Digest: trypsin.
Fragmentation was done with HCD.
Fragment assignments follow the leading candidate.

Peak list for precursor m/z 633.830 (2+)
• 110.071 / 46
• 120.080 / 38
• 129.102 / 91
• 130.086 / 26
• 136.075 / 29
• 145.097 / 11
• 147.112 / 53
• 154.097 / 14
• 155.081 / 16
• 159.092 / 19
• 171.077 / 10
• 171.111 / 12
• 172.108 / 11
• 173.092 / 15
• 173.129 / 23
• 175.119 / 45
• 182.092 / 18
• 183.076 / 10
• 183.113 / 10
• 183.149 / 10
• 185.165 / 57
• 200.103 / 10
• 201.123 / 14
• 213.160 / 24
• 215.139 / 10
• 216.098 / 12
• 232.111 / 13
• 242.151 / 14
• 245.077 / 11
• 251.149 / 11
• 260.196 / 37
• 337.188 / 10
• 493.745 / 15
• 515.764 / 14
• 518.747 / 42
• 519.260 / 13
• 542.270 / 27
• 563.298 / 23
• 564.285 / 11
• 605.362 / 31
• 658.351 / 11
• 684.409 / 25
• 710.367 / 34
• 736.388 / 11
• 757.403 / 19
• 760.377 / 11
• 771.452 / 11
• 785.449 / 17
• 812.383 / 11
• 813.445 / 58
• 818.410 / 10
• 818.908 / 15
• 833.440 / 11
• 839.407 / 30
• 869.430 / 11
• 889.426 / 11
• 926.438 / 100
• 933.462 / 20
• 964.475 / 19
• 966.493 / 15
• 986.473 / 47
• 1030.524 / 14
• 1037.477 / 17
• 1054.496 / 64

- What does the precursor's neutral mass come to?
  From (m/z − 1.00728) × 2 we get 1265.645 Da.

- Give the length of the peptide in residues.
  The peptide has 11 residues.

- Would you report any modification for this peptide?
  Modifications to report: none.

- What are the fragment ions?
  175.119 -> y1+; 563.298 -> y5+; 710.367 -> y6+; 839.407 -> y7+; 926.438 -> y8+; 1054.496 -> y9+; 213.160 -> b2+; 1037.477 -> y9-NH3+; 518.747 -> y9-H2O++; 185.165 -> a2+; 120.080 -> immonium F

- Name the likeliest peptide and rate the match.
  VLQSEFCTAIR
Probability correct: 0.99

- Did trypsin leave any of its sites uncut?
  There are none.

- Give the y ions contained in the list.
  y1, y5, y6, y7, y8 and y9.